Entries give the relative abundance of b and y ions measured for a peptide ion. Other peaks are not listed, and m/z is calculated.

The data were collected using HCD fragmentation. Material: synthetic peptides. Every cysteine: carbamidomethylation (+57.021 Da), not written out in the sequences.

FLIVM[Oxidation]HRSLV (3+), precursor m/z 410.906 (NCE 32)
118.086=138 y1
231.170=35 y2
261.160=245 b2
306.185=148 y5^2+
374.244=33 b3
379.703=351 y6^2+
429.237=483 y7^2+
474.303=269 y4
485.779=458 y8^2+
542.321=159 y9^2+
611.362=999 y5
758.398=765 y6
857.466=511 y7

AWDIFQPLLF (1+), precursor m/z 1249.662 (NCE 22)
258.124=27 b2
279.170=39 y2
373.151=170 b3
486.235=205 b4
489.307=809 y4
617.366=271 y5
633.303=221 b5
761.362=999 b6
764.434=79 y6
858.414=77 b7
877.518=26 y7
971.499=336 b8
1084.583=789 b9

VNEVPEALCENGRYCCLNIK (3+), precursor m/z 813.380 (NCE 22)
214.119=94 b2
343.161=291 b3
374.240=3 y3
442.230=190 b4
539.282=3 b5
592.289=3 y9^2+
649.311=5 y10^2+
739.362=5 b7
793.847=14 y12^2+
807.385=14 y6
850.389=20 y13^2+
885.908=12 y14^2+
950.429=15 y15^2+
998.956=999 y16^2+
1048.490=81 y17^2+
1113.011=90 y18^2+
1170.032=11 y19^2+

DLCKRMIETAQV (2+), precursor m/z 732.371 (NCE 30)
118.086=63 y1
229.118=916 b2
246.145=523 y2
317.182=126 y3
389.149=131 b3
418.230=66 y4
459.238=38 b7^2+
523.760=202 b8^2+
547.272=39 y5
574.284=306 b9^2+
609.802=559 b10^2+
618.315=999 y10^2+
673.345=216 b5
673.831=995 b11^2+
674.857=151 y11^2+
804.385=148 b6
917.470=420 b7
947.498=129 y8
1046.512=544 b8
1075.593=116 y9
1147.560=263 b9
1218.597=648 b10
1235.624=51 y10
1346.656=52 b11